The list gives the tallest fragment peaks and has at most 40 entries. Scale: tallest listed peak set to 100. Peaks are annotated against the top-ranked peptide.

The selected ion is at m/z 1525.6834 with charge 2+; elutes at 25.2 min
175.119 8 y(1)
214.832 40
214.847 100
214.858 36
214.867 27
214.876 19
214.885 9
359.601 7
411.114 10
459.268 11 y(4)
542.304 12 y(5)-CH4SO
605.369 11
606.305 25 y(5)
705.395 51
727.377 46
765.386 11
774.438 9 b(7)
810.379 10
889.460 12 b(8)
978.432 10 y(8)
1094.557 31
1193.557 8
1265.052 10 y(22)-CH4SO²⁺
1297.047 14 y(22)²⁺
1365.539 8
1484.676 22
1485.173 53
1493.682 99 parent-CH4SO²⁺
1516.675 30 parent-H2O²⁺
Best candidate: KLTDTSKDEENHEESESLQEDM[Oxidation]LGNR
Chance of being right: 90%
Mods: oxidation on M22
Monoisotopic mass: 3049.3418 Da
Precursor error: +3.4 ppm
Bonds covered: 7 of 25
Protein match: Cell division cycle and apoptosis regulator protein 1 (CCAR1, Q8IX12)
Protein positions: 978-1003

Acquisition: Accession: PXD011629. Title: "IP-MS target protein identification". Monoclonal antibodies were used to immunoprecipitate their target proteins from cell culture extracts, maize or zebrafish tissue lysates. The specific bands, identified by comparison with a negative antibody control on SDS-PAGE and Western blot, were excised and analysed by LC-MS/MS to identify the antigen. Sample conditions: material: SDS-PAGE gel band of immunoprecipitate; treatment: immunoprecipitation with monoclonal antibody; extract: antibody pull-down, in-gel digest. Protease used: trypsin. Fragmentation type: HCD.